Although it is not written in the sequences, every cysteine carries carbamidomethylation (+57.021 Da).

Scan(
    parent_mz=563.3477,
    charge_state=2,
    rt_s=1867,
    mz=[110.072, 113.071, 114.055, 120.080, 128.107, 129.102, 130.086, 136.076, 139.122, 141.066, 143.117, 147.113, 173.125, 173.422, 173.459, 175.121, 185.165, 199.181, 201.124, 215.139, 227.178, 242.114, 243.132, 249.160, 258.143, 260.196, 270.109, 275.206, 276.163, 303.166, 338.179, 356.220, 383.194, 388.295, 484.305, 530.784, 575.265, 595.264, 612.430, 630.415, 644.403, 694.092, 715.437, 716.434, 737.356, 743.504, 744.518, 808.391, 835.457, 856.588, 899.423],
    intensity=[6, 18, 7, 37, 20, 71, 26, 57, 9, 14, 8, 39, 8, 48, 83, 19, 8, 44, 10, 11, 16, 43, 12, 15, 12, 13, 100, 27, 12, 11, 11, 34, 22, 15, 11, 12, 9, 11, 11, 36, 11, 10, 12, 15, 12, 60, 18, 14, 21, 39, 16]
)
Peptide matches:
1. [+26.0157]-NELIELIKK	highly likely, 85%
2. none of these	less likely, 15%
Share of listed intensity explained: 46%; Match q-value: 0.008; Observed mass: 1124.681 Da
Peak identities:
mz,ion
270.109,b2
129.102,y1-18
743.504,y6
242.114,a2
147.113,y1
856.588,y7
630.415,y5
356.220,int ELI
275.206,y2
130.086,y1-17
383.194,b3
113.071,a1
388.295,y3
141.066,b1
484.305,y8-18^2

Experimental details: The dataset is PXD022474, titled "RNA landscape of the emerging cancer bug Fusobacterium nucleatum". The sample is from Fusobacterium nucleatum subsp. nucleatum ATCC 23726. Sample conditions: strain: ATCC 23726. The peptides result from digestion with trypsin. MS2 spectra: HCD, acquired on Orbitrap Fusion.